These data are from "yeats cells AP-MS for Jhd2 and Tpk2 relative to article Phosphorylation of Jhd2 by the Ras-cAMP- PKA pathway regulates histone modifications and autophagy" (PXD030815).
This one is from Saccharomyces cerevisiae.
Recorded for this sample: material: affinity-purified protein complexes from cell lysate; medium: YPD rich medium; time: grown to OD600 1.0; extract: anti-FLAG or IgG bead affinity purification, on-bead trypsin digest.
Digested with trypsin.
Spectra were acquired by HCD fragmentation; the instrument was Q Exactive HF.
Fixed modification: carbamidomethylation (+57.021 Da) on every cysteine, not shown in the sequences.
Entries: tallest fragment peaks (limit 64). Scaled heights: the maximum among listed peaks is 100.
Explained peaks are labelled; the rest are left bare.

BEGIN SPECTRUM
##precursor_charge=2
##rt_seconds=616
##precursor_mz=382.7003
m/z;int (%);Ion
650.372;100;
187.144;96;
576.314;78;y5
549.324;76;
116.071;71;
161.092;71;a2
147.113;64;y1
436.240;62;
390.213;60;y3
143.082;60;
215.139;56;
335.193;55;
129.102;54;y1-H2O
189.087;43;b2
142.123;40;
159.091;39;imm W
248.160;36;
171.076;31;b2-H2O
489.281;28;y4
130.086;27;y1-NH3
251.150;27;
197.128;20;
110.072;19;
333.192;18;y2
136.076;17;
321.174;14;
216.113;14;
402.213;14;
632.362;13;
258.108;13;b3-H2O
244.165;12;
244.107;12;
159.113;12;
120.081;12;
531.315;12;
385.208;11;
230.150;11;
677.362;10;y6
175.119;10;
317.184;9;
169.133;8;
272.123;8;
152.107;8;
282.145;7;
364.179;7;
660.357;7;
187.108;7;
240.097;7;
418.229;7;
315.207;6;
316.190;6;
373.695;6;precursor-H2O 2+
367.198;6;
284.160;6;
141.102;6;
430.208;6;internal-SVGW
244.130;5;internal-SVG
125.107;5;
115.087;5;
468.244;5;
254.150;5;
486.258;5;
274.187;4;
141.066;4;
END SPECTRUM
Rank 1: STSVGWK
Assignment confidence: 0.99
Close rivals: none found
Modified residues: none | Formula: C34H53N9O11 | Monoisotopic mass: 763.3865 Da | Matched intensity: 35% | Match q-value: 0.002 | Specificity: one end was not made by the enzyme | Order not shown by the fragments: none